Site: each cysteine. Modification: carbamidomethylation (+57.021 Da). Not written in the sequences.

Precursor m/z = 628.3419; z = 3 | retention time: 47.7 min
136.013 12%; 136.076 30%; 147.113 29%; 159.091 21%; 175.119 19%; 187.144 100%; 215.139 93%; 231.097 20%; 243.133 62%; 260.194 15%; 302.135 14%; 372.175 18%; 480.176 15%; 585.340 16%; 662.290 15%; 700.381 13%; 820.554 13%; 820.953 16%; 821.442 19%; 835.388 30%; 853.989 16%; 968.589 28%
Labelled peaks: [(147.113, "y1 +K"), (260.194, "y2 +I"), (187.144, "y3²⁺ +I"), (968.589, "y8"), (820.953, "y14²⁺"), (243.133, "b2 +LE"), (372.175, "b3 +E"), (215.139, "a2"), (231.097, "internal-TE"), (302.135, "internal-TEA")]
Candidates:
1. LEELTEAEPDRVQIIK (prob. 90%)
PTMs: none; Molecular formula: C82H139N21O29; Error: -0.5 ppm; Matched intensity: 64%; Bonds covered: 6 of 15; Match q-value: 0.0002; Protein match: fumarate reductase (NADH) (ASPBRDRAFT_43079, A0A1L9UJ02); Taxon: Aspergillus brasiliensis; Neutral mass: 1882.004 Da; Order not fixed by the main ion series: L1-E2, L4-E8, P9-Q13

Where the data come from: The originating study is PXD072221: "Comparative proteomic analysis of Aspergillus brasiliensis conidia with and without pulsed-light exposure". Species sampled: Aspergillus brasiliensis CBS 101740. Sample conditions: strain: CBS 101740; material: conidia; treatment: untreated control; dose: 0 J/cm2. Enzyme used for proteolysis: trypsin. Acquisition instrument: Q Exactive HF.